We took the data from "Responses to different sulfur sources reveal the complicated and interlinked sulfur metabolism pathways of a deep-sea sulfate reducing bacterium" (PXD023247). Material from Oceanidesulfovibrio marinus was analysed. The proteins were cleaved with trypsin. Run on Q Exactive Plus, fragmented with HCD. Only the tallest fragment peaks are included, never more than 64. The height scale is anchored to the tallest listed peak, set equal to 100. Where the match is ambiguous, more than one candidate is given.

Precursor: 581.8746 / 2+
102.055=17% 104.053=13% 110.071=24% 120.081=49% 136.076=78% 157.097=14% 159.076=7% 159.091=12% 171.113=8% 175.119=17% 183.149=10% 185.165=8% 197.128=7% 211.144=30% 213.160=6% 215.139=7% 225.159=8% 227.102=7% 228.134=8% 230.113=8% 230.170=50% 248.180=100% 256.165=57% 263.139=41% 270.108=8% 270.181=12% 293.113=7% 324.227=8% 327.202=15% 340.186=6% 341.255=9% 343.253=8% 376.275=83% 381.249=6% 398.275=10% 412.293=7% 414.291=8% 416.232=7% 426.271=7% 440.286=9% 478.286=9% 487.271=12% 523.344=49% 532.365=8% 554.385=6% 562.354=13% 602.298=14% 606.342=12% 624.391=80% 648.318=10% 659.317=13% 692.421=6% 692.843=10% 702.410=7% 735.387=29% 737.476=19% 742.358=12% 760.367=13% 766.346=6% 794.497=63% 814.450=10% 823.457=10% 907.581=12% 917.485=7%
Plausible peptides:
#1 VGVLGLTFK(tmt) | 99%
Modifications: a TMT 6/10/11-plex tag on K9; Molecular formula: C53[13C]4H96N11[15N]O13; Calculated monoisotopic mass: 1161.7324 Da; Matched intensity: 42%; Cleavages seen: 7 of 8; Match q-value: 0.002; Source protein: Nucleotide sugar dehydrogenase (DQK91_13895, A0A6P1ZHS2); Protein's organism: Oceanidesulfovibrio marinus; Stretches of unproven order: V1-G2
Ion assignments: 376.275 is y1, 523.344 is y2, 624.391 is y3, 737.476 is y4, 794.497 is y5, 907.581 is y6, 157.097 is b2, 256.165 is b3, 426.271 is b5, 398.275 is a5, 270.181 is internal GVL, 327.202 is internal GVLG, 120.081 is imm F, 230.170 is whole tag